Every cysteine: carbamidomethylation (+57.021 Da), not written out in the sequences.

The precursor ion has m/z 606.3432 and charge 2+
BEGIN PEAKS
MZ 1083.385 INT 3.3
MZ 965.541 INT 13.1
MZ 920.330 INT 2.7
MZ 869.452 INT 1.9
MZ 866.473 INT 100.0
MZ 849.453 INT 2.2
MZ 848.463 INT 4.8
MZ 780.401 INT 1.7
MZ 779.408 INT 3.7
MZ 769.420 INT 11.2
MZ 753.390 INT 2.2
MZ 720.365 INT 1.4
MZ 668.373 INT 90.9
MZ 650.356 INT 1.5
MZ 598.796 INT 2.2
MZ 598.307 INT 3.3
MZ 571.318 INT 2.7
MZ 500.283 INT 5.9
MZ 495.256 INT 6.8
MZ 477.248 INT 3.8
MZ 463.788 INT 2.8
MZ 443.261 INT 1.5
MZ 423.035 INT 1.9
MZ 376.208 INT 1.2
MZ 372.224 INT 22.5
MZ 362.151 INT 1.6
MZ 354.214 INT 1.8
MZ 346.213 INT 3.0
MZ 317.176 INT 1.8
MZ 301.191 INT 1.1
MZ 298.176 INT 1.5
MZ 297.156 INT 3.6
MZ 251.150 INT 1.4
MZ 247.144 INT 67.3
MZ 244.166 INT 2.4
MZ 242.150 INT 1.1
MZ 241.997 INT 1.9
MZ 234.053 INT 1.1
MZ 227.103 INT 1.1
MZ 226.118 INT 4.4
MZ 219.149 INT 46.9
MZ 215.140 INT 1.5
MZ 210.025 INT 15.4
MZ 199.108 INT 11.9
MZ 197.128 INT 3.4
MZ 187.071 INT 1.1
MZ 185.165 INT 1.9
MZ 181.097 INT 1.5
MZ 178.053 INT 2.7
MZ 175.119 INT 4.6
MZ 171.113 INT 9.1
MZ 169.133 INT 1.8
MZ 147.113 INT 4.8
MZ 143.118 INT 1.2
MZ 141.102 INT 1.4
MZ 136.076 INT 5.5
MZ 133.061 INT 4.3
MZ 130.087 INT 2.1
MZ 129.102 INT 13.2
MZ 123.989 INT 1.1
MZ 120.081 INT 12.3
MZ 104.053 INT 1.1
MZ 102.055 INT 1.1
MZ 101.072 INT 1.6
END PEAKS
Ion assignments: 101.072 [imm Q] | 120.081 [imm F] | 129.102 [y1-18] | 130.087 [y1-17] | 147.113 [y1] | 169.133 [int(VP-28)] | 171.113 [int(PT-28)] | 181.097 [int(PT-18)] | 197.128 [int(VP)] | 199.108 [int(PT)] | 219.149 [a2] | 226.118 [int(PQ)] | 247.144 [b2] | 297.156 [int(APQ)] | 298.176 [int(VPT)] | 346.213 [b3] | 354.214 [y3-18] | 372.224 [y3] | 376.208 [y8-18^2+] | 443.261 [b4] | 495.256 [int(PTPAGA)] | 500.283 [y5] | 571.318 [y6] | 668.373 [y7] | 769.420 [b8] | 848.463 [y9-18] | 849.453 [y9-17] | 866.473 [y9] | 965.541 [y10]
Suggested sequence: VFVPTPAGAPQK - almost certain, 99%
Formula: C57H90N14O15 | Calculated mass: 1210.6710 Da | Precursor mass error: +0.7 ppm | Explained intensity: 84% | Bonds covered: 9 of 11 | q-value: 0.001 | From protein: Hsp20/alpha crystallin superfamily protein (ACA1_390590, L8GQ10) | Residues: 161-172 | Residues the ladder does not order: V1-F2, P10-Q11

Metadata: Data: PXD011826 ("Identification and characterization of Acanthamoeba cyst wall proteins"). Sample species: Acanthamoeba castellanii str. Neff. Proteins were digested with trypsin.